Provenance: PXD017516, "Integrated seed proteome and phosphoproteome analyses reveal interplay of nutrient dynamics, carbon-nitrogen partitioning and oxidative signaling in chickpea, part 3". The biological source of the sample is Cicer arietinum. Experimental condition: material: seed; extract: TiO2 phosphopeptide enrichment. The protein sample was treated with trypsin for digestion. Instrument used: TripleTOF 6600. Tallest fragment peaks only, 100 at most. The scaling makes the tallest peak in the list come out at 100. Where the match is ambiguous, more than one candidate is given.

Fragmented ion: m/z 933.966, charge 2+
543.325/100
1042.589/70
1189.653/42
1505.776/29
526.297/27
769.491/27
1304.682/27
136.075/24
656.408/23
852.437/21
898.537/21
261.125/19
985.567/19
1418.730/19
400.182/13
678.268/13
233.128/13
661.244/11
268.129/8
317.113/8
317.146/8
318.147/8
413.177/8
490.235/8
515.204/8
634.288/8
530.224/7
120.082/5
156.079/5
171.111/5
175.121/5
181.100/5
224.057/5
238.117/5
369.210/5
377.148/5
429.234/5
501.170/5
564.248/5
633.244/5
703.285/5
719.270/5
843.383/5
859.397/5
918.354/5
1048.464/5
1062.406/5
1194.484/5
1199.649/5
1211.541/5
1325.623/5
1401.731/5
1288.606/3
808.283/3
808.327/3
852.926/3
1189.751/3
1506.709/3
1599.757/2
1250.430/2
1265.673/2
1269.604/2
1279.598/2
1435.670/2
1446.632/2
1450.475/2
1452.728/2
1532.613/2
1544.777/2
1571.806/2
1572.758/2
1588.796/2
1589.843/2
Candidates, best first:
#1 YPTSNDFGSEIIPSAIR 99%
Chemical formula: C83H127N21O28 | Calculated mass: 1865.9159 Da | Intensity explained: 71% | Source protein: Glucose-1-phosphate adenylyltransferase (LOC101491881, A0A1S2Y9I6) | Position in protein: 317-333 | Order taken from the database: P13-I16
Peak labels: y5 = 543.325 | y10 = 1042.589 | y11 = 1189.653 | y14 = 1505.776 | y5-NH3 = 526.297 | y7 = 769.491 | y12 = 1304.682 | imm Y = 136.075 | y6 = 656.408 | y16²⁺ = 852.437 | y8 = 898.537 | b2 = 261.125 | y9 = 985.567 | y13 = 1418.730 | int. PTSN = 400.182 | b6 = 678.268 | a2 = 233.128 | b6-NH3 = 661.244 | imm F = 120.082 | y1 = 175.121 | int. IPSA = 369.210 | int. NDF = 377.148 | b11-NH3 = 1194.484 | b7-NH3 = 808.327 | y15-H2O = 1588.796